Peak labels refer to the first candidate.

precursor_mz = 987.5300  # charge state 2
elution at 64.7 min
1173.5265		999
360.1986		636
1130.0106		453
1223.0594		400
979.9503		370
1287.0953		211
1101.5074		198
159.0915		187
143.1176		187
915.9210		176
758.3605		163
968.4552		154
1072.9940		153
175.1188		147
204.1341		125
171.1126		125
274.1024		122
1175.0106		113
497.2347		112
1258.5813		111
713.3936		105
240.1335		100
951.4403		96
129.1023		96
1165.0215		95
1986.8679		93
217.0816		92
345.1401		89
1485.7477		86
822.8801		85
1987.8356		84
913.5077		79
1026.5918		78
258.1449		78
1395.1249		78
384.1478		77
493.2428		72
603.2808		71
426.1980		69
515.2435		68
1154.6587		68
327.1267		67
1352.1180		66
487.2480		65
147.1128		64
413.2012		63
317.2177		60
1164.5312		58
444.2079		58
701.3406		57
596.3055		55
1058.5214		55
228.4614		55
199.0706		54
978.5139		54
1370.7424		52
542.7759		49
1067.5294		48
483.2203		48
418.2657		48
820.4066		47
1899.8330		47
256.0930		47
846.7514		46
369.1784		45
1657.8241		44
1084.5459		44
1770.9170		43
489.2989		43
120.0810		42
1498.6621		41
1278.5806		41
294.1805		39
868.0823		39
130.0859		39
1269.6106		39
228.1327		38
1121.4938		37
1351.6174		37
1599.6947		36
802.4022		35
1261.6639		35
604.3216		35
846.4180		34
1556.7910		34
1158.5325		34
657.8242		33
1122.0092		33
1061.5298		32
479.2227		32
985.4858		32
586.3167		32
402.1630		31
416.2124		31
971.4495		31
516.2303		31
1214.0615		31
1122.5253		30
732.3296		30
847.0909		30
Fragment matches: 204.1341 y2, 713.3936 b7, 129.1023 y1-H2O, 1485.7477 b14, 913.5077 b9, 1026.5918 b10, 1154.6587 b11, 147.1128 y1, 317.2177 y3, 701.3406 y7-H2O, 978.5139 parent-H2O²⁺, 1370.7424 b13, 418.2657 y4, 820.4066 y8, 1657.8241 b16, 1770.9170 b17, 489.2989 y5, 130.0859 y1-NH3, 802.4022 y8-H2O, 1261.6639 y12, 604.3216 y6, 1556.7910 b15, 586.3167 y6-H2O
Best candidate: ARGLTVDSILQTDDATLGK [90%]
Formula: C83H144N24O31
Monoisotopic mass: 1973.0429 Da
Matched intensity: 14%
From protein: Endonuclease III-like protein 1 (NTHL1, P78549)
Precursor neutral mass: 1973.045 Da
Residues the ladder does not order: A1-D7, S8-I9, T12-D13
Apparently also in the isolation window: GLSEGAVSGGWGAWENSTEVPREAGDGQR (3+), giving 171.1126 b2, 175.1188 y1, 258.1449 b3, 360.1986 y3, 444.2079 b5, 515.2435 b6, 603.2808 y6, 732.3296 y7, 985.4858 y9, 1084.5459 y10

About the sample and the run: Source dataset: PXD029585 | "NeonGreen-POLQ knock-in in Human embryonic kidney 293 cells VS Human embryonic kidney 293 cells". Taxonomy: Homo sapiens. Digestion was done with trypsin. Run on Orbitrap Exploris 480, fragmented with HCD.